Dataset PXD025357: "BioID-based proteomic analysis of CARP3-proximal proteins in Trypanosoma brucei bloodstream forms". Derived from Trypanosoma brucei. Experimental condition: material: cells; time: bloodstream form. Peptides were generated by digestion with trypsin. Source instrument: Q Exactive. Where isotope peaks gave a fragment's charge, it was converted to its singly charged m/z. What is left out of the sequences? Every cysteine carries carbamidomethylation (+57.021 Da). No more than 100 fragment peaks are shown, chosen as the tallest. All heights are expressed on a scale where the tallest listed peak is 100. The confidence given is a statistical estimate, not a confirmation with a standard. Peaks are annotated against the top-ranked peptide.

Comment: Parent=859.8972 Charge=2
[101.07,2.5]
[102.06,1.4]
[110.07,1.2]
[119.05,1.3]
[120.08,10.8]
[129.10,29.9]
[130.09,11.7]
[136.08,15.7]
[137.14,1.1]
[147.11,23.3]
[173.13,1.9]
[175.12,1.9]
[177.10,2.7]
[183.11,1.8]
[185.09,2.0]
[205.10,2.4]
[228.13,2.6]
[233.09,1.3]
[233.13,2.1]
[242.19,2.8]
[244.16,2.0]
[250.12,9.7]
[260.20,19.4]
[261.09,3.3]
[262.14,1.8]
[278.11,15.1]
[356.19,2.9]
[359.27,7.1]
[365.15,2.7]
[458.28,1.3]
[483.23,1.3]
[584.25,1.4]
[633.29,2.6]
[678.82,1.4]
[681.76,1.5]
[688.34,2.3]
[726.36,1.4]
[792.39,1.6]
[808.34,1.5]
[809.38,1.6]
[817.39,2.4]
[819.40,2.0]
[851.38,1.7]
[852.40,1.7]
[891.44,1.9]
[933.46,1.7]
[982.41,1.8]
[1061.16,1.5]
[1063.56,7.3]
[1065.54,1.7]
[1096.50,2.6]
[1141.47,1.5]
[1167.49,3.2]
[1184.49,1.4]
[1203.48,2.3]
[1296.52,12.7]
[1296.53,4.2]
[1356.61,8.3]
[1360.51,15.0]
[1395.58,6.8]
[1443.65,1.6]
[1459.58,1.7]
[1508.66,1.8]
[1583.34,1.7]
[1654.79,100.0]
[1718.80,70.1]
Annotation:
147.11 → y1
260.20 → y2
359.27 → y3
205.10 → b2
808.34 → b8
1360.51 → b12
1459.58 → b13
129.10 → y1-H2O
130.09 → y1-NH3
242.19 → y2-H2O
1167.49 → b11-CH4SO
1296.53 → b12-CH4SO
177.10 → a2
851.38 → precursor-NH3 2+
1718.80 → precursor
102.06 → E immonium
120.08 → F immonium
First choice: GFSGGMRDM(ox)FEEVLK (confidence 0.85)
Chemical formula: C74H115N19O24S2 | Calculated monoisotopic mass: 1717.7804 Da | Error: -0.3 ppm | Explained intensity: 45% | Cleavages seen: 5 of 14 | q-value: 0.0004 | Measured neutral mass: 1717.780 Da | Residues whose order the peaks leave open: G1-F2, S3-D8, M9-E12